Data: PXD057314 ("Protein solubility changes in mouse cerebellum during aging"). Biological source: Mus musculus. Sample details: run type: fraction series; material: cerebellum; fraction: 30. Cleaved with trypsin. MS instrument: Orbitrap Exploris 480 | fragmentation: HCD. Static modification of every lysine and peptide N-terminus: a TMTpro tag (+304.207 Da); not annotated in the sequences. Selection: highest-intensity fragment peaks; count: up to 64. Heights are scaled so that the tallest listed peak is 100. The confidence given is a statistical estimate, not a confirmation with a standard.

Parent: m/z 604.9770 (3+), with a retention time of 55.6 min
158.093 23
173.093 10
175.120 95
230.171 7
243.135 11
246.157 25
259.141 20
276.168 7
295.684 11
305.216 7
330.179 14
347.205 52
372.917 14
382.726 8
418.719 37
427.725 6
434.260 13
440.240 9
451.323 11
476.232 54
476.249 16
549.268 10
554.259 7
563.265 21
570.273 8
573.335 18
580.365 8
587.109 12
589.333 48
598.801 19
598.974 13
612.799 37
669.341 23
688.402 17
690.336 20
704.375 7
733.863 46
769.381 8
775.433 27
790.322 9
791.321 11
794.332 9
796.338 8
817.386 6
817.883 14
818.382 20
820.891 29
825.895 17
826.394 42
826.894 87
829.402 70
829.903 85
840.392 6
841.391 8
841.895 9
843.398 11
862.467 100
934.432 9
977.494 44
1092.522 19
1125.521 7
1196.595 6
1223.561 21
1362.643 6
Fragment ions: 175.120: y1 +R | 276.168: y2 +T | 347.205: y3 +A | 476.249: y4 +E | 589.333: y5 +L | 688.402: y6 +V | 775.433: y7 +S | 862.467: y8 +S | 977.494: y9 +D | 1092.522: y10 +D | 1223.561: y11 +M | 690.336: y12^2 +R | 434.260: b1 +E | 295.684: b2^2 +R | 418.719: b4^2 +MD | 476.232: b5^2 +D | 1125.521: b7 +SS | 563.265: b7^2 | 612.799: b8^2 +V | 669.341: b9^2 +L | 733.863: b10^2 +E | 769.381: b11^2 +A | 158.093: y1-NH3 | 259.141: y2-NH3 | 330.179: y3-NH3 | 1362.643: y12-NH3 | 573.335: b2-NH3 | 704.375: b3-NH3 | 934.432: b5-NH3 | 554.259: b7-H2O^2 | 598.974: precursor-H2O^3 | 173.093: internal AT | 243.135: internal LE | 305.216: cleaved tag
Sequence: ERMDDSSVLEATR (99%)
PTMs: only the fixed ones
Molecular formula: C67[13C]7H126N20[15N]2O28S
Theoretical neutral mass: 1811.9008 Da
Matched intensity: 60%
Bond coverage: 12 of 12
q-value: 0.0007
Source protein: Isoform 2 of PALM2-AKAP2 fusion protein (Pakap, O54931-2)
Location: 842-854
Taxon: Mus musculus